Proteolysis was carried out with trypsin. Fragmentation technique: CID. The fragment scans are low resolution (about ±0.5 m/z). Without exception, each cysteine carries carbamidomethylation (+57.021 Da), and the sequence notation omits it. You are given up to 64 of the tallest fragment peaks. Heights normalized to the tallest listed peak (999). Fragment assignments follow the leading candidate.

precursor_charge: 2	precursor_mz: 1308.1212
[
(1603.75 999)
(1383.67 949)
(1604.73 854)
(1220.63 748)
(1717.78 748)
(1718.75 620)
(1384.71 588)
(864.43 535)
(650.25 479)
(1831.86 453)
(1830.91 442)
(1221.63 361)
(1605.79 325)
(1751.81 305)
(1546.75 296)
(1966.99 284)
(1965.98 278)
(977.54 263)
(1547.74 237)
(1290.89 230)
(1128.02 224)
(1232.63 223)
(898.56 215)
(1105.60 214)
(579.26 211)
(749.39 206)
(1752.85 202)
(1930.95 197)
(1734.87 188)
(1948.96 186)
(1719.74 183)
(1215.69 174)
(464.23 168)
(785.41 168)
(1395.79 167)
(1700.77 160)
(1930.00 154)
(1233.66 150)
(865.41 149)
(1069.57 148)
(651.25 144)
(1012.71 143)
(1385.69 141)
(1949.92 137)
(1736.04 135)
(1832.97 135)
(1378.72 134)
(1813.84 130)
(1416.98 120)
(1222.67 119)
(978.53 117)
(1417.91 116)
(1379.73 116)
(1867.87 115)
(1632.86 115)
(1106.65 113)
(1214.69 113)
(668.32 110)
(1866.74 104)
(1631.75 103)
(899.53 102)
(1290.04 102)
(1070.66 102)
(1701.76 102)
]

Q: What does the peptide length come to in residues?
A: Residue count: 24.

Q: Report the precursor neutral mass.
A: Using (m/z − 1.00728) × 2, the mass is 2614.228 Da.

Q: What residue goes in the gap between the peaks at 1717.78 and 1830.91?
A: The observed gap, 113.13, agrees with the residue mass of leucine or isoleucine (L/I), 113.08.

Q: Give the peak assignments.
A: y4+ (464.23), y5+ +D (579.26), y6+ +A (650.25), y7+ +V (749.39), y8+ +D (864.43), y9+ +L (977.54), y10+ +Q (1105.60), y11+ +D (1220.63), y12+ +Y (1383.67), y13+ +Y (1546.75), y14+ +G (1603.75), y15+ +N (1717.78), y16+ +L (1830.91), y17+ +V (1930.00), b8+ (785.41), b9+ +L (898.56), b10+ +N (1012.71), b11+ +G (1069.57), b12+ +Y (1232.63), b13+ +Y (1395.79), b16+ +DQL (1751.81), b18+ +DV (1965.98), y15-NH3+ (1700.77), y16-NH3+ (1813.84), b7-H2O+ (668.32), b12-H2O+ (1214.69), b12-NH3+ (1215.69), b13-NH3+ (1378.72), b16-NH3+ (1734.87), b18-NH3+ (1948.96), y6+ iso1 (651.25), y8+ iso1 (865.41), b9+ iso1 (899.53), y9+ iso1 (978.53), b11+ iso1 (1070.66), y10+ iso1 (1106.65), y11+ iso1 (1221.63), b12+ iso1 (1233.66), b13-NH3+ iso1 (1379.73), y12+ iso1 (1384.71), y13+ iso1 (1547.74), y14+ iso1 (1604.73), y15-NH3+ iso1 (1701.76), y15+ iso1 (1718.75), b16-NH3+ iso1 (1736.04), b16+ iso1 (1752.85), y16+ iso1 (1831.86), y17+ iso1 (1930.95), b18-NH3+ iso1 (1949.92), b18+ iso1 (1966.99)

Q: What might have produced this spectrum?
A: AADLVSEVLNGYYDQLDVADAMSR
P(correct): 99%
Competing matches: none close